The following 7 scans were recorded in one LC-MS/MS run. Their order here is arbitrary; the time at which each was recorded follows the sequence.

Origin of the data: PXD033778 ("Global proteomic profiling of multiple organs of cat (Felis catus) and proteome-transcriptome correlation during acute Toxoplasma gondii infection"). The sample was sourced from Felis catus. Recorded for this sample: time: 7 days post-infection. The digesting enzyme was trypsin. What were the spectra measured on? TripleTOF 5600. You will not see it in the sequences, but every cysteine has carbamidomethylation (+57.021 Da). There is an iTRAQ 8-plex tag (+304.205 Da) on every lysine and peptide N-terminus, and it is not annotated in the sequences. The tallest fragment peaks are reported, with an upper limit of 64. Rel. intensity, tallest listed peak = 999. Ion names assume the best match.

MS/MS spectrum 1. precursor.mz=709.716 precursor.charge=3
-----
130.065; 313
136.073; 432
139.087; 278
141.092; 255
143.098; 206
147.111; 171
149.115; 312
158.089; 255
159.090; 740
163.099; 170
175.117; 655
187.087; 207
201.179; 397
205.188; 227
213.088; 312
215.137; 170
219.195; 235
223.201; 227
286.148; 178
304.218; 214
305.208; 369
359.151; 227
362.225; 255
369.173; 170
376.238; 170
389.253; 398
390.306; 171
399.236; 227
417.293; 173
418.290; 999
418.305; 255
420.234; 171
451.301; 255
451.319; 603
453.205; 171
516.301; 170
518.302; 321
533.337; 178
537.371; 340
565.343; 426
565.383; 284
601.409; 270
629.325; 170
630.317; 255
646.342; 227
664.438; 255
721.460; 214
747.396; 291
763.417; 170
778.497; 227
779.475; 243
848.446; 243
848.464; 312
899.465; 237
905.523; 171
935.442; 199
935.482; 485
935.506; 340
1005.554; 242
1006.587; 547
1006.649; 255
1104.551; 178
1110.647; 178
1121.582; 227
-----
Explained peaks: 175.12 is y1, 389.25 is y3, 518.30 is y4, 646.34 is y5, 747.40 is y6, 848.45 is y7, 935.48 is y8, 418.29 is b1, 664.44 is b3, 721.46 is b4, 1006.59 is b7, 629.33 is y5-NH3, 1104.55 is y9-NH3, 390.31 is a1, 537.37 is a2, 159.09 is imm W
Best match: LFVGGLDWSTTQETLR (0.99)
tR = 46.4 min

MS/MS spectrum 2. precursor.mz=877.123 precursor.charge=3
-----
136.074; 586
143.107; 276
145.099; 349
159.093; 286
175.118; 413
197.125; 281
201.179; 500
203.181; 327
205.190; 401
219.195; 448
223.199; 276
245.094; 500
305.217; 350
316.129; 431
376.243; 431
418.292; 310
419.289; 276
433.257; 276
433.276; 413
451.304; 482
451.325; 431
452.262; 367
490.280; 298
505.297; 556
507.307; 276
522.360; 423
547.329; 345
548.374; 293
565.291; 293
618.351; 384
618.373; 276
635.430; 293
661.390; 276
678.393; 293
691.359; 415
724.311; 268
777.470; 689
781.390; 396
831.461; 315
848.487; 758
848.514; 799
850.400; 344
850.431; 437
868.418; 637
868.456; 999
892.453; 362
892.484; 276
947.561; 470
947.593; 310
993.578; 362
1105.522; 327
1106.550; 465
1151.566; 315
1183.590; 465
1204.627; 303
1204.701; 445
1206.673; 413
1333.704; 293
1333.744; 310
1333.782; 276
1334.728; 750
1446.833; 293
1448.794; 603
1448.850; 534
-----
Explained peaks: 175.12 is y1, 678.39 is y6, 777.47 is y7, 848.49 is y8, 947.56 is y9, 1333.70 is y12, 433.28 is b1, 618.35 is b3, 868.46 is b5, 1183.59 is b8, 831.46 is y8-NH3, 850.43 is b5-H2O, 136.07 is imm Y
Best match: QGQYSPM(ox)AIEEQVAVIYAGVR (0.99)
tR = 49.5 min

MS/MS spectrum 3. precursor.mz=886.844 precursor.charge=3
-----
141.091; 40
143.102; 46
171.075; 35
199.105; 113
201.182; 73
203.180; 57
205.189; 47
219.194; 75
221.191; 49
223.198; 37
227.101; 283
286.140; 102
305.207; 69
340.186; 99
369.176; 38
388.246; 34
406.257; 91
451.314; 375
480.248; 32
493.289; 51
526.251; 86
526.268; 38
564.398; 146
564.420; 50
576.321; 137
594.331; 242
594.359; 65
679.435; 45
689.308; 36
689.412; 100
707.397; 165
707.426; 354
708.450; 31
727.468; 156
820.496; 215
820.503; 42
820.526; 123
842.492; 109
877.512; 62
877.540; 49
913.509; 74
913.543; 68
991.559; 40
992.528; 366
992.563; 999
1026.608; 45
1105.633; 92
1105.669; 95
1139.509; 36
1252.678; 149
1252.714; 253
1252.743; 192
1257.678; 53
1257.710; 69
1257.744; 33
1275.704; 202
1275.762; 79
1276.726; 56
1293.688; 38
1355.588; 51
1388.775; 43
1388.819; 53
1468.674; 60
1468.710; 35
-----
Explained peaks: 451.31 is y1, 564.40 is y2, 727.47 is y3, 842.49 is y4, 913.54 is y5, 1026.61 is y6, 1252.71 is y8, 406.26 is b1, 493.29 is b2, 594.33 is b3, 707.43 is b4, 820.50 is b5, 877.54 is b6, 992.56 is b7, 1105.63 is b8, 1293.69 is b10, 576.32 is b3-H2O, 689.41 is b4-H2O, 1275.70 is b10-H2O, 1388.78 is b11-H2O, 199.11 is int. PE-CO, 227.10 is int. PE, 286.14 is int. LGD, 340.19 is int. IPE, 526.25 is int. PELAD, 689.31 is int. PELADY
Best match: TSTILGDITSIPELADYIK (0.99)
tR = 53.1 min

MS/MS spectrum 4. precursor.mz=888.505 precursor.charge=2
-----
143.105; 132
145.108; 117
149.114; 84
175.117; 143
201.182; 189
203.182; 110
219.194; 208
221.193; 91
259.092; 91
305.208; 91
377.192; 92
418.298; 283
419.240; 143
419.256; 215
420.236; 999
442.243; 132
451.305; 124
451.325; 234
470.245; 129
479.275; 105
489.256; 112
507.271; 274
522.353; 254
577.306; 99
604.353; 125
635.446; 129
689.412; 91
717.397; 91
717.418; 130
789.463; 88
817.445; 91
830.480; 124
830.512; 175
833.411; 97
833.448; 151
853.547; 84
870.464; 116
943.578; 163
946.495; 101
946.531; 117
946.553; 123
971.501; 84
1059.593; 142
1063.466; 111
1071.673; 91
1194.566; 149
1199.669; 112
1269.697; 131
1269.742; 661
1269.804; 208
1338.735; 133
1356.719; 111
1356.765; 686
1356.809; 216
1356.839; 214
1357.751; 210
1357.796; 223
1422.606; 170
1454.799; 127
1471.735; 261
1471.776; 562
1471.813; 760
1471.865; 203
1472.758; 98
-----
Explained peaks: 175.12 is y1, 377.19 is y3, 577.31 is y5, 946.53 is y8, 1059.59 is y9, 1269.74 is y11, 1356.77 is y12, 420.24 is b1, 507.27 is b2, 717.42 is b4, 830.48 is b5, 943.58 is b6, 1338.74 is y12-H2O, 489.26 is b2-H2O, 479.28 is a2, 689.41 is a4
Best match: DSPLLLQQISAMR (0.99)
tR = 42.1 min

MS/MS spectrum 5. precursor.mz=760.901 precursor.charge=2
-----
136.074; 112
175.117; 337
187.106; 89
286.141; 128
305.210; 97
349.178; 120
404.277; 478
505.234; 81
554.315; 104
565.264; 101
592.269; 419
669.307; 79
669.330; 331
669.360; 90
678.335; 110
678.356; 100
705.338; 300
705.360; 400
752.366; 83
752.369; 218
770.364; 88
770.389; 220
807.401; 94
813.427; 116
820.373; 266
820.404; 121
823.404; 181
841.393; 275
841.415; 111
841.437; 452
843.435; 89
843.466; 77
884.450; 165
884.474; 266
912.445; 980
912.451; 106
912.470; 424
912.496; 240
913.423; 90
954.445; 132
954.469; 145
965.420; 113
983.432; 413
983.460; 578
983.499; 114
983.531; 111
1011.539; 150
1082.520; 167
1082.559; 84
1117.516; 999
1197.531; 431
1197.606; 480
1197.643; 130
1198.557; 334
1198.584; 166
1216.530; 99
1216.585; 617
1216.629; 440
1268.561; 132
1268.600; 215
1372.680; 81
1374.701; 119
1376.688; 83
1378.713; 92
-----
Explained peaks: 175.12 is y1, 349.18 is y3, 565.26 is y5, 678.34 is y6, 954.45 is y8, 1117.52 is y9, 404.28 is b1, 843.47 is b4, 752.37 is p-NH3++, 136.07 is imm Y, 305.21 is whole tag
Best match: VYFEISESSR (0.99)
tR = 33.5 min

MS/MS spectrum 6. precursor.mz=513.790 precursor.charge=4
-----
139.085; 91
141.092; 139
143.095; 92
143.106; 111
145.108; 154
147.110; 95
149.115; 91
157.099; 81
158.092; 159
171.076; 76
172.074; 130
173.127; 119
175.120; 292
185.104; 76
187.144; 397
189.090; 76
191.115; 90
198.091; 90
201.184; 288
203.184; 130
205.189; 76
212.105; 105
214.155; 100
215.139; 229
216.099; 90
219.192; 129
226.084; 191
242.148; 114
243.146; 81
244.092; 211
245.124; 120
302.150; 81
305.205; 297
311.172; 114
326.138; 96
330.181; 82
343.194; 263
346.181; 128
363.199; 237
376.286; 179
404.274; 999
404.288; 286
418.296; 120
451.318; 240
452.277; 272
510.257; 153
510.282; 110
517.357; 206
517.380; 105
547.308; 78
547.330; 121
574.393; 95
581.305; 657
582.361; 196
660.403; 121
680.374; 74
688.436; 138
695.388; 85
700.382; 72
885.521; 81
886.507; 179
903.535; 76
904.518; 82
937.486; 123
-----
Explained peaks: 175.12 is y1, 363.20 is y3, 581.31 is y5, 937.49 is y8, 404.27 is b1, 517.36 is b2, 574.39 is b3, 688.44 is b4, 903.54 is b6, 158.09 is y1-NH3, 245.12 is y2-NH3, 510.26 is y9-NH3++, 885.52 is b6-H2O, 886.51 is b6-NH3, 376.29 is a1
Best match: VIGNQSLVNELAFTSR (0.99)
tR = 41.6 min

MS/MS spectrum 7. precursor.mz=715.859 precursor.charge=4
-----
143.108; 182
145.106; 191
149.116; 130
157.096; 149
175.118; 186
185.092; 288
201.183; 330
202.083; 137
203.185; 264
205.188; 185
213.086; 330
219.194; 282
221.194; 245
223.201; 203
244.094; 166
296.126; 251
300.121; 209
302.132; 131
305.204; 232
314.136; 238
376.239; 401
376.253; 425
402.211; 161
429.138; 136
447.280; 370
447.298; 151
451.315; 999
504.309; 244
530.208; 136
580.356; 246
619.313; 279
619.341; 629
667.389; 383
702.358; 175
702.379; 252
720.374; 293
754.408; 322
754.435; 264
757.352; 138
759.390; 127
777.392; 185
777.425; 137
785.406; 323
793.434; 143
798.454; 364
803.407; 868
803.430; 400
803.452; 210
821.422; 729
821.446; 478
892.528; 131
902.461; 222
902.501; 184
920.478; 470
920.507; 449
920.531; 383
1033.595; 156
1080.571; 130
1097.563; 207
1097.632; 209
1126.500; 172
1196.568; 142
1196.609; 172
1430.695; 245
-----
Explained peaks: 451.32 is y1, 580.36 is y2, 667.39 is y3, 754.44 is y4, 1196.61 is y8, 376.25 is b1, 447.28 is b2, 504.31 is b3, 619.34 is b4, 720.37 is b5, 821.42 is b6, 920.51 is b7, 1033.60 is b8, 702.38 is b5-H2O, 803.43 is b6-H2O, 902.50 is b7-H2O, 793.43 is a6, 244.09 is int. AGD, 296.13 is int. PDT-H2O, 300.12 is int. SPD, 302.13 is int. SDV, 314.14 is int. PDT, 530.21 is int. PDTES
Best match: AAGDTTVIENSDVSPDTESSEK (0.99)
tR = 24.9 min